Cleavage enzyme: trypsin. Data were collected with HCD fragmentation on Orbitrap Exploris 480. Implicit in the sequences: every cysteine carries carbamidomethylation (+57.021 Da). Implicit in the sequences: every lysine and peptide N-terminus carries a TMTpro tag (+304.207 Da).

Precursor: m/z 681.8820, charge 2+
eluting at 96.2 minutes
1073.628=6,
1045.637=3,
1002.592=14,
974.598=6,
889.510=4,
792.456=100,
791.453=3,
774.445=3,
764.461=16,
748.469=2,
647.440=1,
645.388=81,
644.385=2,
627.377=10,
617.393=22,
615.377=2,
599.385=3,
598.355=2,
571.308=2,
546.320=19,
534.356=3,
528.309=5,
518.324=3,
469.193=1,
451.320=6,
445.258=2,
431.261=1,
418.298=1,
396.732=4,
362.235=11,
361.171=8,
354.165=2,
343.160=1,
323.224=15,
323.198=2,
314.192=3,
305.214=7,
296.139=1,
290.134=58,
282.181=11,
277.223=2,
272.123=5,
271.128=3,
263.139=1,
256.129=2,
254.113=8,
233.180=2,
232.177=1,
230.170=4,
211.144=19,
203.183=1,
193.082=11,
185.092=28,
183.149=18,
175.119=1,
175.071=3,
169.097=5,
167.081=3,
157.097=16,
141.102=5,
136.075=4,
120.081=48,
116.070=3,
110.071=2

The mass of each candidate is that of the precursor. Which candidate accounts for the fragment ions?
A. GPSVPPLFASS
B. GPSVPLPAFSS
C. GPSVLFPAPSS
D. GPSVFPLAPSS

The answer is GPSVFPLAPSS, option D. Ion types: b and y; matched: 4 for A, 4 for B, 8 for C and 11 for D.

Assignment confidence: confident
Ions assigned: b5 at 792.456; b4 at 645.388; y3 at 290.134; imm(F) at 120.081; internal PS at 185.092; a4 at 617.393; internal PL at 211.144; b3 at 546.320; internal PL-CO at 183.149; internal PS-CO at 157.097; a5 at 764.461; b7 at 1002.592; y2 at 193.082; internal PLA at 282.181; b1 at 362.235; b4-H2O at 627.377; y4 at 361.171; tag ion at 305.214; b8 at 1073.628; a7 at 974.598; b3-H2O at 528.309; internal AP at 169.097; internal AP-CO at 141.102; y3-H2O at 272.123; b6 at 889.510; b5-H2O at 774.445; a3 at 518.324; y2-H2O at 175.071; internal PS-H2O at 167.081; a8 at 1045.637; y6 at 571.308; internal APS at 256.129; y4-H2O at 343.160